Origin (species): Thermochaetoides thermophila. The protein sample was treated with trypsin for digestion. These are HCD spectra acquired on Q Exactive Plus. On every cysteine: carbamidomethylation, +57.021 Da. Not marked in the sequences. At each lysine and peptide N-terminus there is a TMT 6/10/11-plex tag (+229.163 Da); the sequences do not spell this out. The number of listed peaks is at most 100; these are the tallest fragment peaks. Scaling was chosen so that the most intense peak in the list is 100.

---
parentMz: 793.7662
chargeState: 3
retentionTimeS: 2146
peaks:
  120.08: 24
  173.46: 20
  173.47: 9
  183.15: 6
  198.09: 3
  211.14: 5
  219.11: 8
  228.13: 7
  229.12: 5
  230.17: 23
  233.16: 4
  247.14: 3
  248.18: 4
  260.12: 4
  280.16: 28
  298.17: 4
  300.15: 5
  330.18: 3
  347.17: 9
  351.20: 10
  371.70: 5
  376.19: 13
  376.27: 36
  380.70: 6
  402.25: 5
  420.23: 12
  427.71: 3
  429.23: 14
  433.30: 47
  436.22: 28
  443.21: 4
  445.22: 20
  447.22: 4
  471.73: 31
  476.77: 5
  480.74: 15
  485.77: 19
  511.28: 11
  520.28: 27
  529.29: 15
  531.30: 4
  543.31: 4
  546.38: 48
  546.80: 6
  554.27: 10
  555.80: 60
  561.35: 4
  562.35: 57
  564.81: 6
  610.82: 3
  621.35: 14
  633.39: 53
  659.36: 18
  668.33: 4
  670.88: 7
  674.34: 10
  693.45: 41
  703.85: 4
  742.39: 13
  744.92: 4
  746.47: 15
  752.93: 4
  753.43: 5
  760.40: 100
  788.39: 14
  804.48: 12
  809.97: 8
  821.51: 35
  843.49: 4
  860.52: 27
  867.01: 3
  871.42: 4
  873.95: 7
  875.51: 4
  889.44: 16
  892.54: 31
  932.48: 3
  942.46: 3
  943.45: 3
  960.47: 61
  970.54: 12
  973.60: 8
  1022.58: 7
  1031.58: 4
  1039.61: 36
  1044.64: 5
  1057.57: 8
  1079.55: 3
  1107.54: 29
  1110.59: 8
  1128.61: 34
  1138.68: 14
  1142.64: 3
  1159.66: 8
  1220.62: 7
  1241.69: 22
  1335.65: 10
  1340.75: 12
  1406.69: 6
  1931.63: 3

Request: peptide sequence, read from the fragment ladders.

Charge 3+ and m/z 793.7662 put the neutral mass of the precursor at 2378.277 Da.

y-ion ladder, read starting at the C-terminus, from H2O plus a proton (19.018):
y1 376.27: +357.25 = K(+229.16)
y2 562.35: +186.08 = W
y3 633.39: +71.04 = A
y4 746.47: +113.08 = L/I
y5 860.52: +114.05 = N
y6 973.60: +113.08 = L/I
y7 1044.64: +71.04 = A
y8 1159.66: +115.02 = D
Difference between MH+ and the last y ion: 1219.62 = a stretch of undetermined residues

b ions read from the N-terminal end; the starting point is a proton (1.007):
b(n) 543.31: +542.30 = a stretch of undetermined residues
b(n) 674.34: +131.03 = M
b(n) 788.39: +114.05 = N
b(n) 889.44: +101.05 = T
b(n) 960.47: +71.03 = A
b(n) 1107.54: +147.07 = F
b(n) 1220.62: +113.08 = L/I
b(n) 1335.65: +115.03 = D
b(n) 1406.69: +71.04 = A

Putting the steps together: [542.30 Da]MNTAFLDALNLAWK. This is not a full sequence. Read L as L or I.

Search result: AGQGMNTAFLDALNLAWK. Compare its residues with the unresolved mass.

[TMT6plex]-AGQG accounts for the 542.30 gap (calc. 542.302).
Peptide mass: 2378.282 Da (calculated).

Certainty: 99%
What each peak is: imm(F) at 120.08, whole tag at 230.17, LDA internal at 300.15, FLD internal at 376.19, y1 at 376.27, AFLD internal at 447.22, b4 at 543.31, y2 at 562.35, y3 at 633.39, b5 at 674.34, y4 at 746.47, b6 at 788.39, y5-NH3 at 843.49, y5 at 860.52, b7-H2O at 871.42, b7 at 889.44, a8 at 932.48, b8-H2O at 942.46, b8-NH3 at 943.45, b8 at 960.47, y6 at 973.60, y7 at 1044.64, a9 at 1079.55, b9 at 1107.54, y8-NH3 at 1142.64, y8 at 1159.66, b10 at 1220.62, b11 at 1335.65, b12 at 1406.69